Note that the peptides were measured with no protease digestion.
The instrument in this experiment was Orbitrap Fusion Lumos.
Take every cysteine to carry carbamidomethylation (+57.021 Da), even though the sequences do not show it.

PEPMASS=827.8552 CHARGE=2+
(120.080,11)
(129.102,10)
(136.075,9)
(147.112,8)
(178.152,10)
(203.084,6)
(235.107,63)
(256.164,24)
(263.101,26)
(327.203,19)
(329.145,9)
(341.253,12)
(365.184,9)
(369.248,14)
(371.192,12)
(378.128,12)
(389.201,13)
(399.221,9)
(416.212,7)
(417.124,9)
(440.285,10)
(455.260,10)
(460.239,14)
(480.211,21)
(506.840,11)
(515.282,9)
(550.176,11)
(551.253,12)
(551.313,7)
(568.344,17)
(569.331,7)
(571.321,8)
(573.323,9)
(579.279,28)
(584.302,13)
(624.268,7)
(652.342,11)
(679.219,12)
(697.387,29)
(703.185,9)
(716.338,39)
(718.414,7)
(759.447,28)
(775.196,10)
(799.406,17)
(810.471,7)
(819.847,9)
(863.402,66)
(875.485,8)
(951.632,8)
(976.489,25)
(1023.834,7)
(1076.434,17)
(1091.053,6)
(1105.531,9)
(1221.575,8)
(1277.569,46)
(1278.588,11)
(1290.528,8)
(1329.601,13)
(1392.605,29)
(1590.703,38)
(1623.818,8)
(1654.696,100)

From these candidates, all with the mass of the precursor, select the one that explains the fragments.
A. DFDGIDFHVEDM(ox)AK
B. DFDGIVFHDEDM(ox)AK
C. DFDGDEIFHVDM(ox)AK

Choice C (DFDGDEIFHVDM(ox)AK). Matches (b and y ions) = 8 for A, 8 for B and 16 for C.

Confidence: very high, 99%
Ions assigned: prec (1654.70); y7 (863.40); a2 (235.11); y11 (1277.57); y6 (716.34); y12 (1392.61); y5 (579.28); b2 (263.10); y8 (976.49); y4 (480.21); y7-CH4SO (799.41); b9 (1076.43); b6 (679.22); b3 (378.13); y6-CH4SO (652.34); imm(F) (120.08); b5 (550.18); y1-H2O (129.10); y9 (1105.53); y5-CH4SO (515.28); y3 (365.18); DGDE internal (417.12); b11 (1290.53); y1 (147.11); y4-CH4SO (416.21)